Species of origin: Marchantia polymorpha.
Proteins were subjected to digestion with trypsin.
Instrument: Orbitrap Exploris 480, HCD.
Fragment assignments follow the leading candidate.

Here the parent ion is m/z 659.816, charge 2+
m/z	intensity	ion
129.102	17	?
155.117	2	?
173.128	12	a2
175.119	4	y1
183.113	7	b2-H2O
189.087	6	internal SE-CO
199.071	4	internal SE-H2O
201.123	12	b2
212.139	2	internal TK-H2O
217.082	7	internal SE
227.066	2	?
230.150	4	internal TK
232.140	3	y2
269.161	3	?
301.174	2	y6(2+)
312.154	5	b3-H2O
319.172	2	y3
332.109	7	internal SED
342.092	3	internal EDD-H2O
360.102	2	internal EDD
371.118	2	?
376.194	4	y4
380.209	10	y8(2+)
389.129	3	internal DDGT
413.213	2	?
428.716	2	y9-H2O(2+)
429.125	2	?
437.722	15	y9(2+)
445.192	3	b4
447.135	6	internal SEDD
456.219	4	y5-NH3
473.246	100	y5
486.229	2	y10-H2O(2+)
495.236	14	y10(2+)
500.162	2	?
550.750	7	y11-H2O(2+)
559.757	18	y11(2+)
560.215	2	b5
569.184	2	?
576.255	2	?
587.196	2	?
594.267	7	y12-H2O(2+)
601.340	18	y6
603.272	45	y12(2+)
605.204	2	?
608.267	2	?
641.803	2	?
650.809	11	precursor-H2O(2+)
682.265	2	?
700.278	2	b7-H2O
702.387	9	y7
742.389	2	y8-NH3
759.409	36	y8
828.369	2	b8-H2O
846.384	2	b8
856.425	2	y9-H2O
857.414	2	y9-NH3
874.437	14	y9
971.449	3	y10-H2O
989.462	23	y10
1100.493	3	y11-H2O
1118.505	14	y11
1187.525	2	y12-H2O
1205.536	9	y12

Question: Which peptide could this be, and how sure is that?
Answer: LSEDDGTKPGSGR - 0.99

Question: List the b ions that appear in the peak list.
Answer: b2, b4, b5 and b8.

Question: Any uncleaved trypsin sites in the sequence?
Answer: None.